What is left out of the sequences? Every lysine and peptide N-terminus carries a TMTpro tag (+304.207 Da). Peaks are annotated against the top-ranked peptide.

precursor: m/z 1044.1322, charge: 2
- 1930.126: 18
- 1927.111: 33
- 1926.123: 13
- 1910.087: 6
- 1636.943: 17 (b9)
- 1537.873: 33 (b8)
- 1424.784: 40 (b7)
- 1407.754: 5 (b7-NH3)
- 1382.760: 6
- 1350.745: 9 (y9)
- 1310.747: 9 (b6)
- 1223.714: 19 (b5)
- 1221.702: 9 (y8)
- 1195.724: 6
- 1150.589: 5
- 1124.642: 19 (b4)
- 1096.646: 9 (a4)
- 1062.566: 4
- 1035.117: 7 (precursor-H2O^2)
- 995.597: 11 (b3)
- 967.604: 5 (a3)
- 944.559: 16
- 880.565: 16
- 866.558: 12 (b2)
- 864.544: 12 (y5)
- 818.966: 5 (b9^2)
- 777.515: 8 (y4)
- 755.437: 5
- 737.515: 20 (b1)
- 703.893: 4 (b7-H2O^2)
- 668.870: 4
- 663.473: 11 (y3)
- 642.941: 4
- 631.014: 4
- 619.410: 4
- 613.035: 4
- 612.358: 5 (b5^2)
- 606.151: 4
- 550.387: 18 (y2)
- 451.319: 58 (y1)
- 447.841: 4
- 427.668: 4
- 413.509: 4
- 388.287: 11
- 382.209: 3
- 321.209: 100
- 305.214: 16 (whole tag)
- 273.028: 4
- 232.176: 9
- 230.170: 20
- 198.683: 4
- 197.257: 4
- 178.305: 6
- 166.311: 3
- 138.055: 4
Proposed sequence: KEEEVSNLVK
Confidence in the match: almost certain
Mods: only the fixed ones
Formula: C74[13C]21H162N16[15N]6O28
Calculated monoisotopic mass: 2086.2456 Da
Mass error: +2.1 ppm
Backbone bonds with an ion: 9 of 9
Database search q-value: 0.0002
Source protein: Peroxisomal trans-2-enoyl-CoA reductase (Pecr, Q99MZ7)
Precursor neutral mass: 2086.250 Da
Residues the ladder does not order: none

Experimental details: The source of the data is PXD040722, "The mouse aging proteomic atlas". The sample was obtained from Mus musculus. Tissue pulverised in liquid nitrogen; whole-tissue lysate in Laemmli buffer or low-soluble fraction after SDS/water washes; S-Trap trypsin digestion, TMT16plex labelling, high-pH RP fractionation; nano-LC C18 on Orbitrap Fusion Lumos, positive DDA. Experimental condition: strain: C57BL/6J; genotype: wild type; mixed in run: ages 6, 15, 24 and 30 months. Enzyme: trypsin. MS used: Orbitrap Fusion Lumos.